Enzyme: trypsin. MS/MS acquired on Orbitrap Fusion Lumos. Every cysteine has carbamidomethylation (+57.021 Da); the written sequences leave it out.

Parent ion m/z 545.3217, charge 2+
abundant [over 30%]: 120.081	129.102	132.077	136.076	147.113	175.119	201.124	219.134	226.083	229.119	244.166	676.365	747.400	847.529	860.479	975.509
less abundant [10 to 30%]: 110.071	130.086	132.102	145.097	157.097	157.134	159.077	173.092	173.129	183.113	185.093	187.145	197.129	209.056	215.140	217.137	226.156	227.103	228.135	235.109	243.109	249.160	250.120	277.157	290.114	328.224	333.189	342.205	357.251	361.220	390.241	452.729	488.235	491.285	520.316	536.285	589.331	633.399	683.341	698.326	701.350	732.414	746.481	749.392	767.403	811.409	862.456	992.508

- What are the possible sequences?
  NQTILYLPK
Match confidence: confident

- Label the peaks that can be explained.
  y2 = 244.166; y1-H2O = 129.102; y1 = 147.113; imm. Y = 136.076; b2-NH3 = 226.083; y7 = 847.529; y5 = 633.399; b2 = 243.109; y3 = 357.251; y6 = 746.481; y2-H2O = 226.156; int(TIL) = 328.224; y1-NH3 = 130.086; y4 = 520.316; int(TILY) = 491.285; int(ILY) = 390.241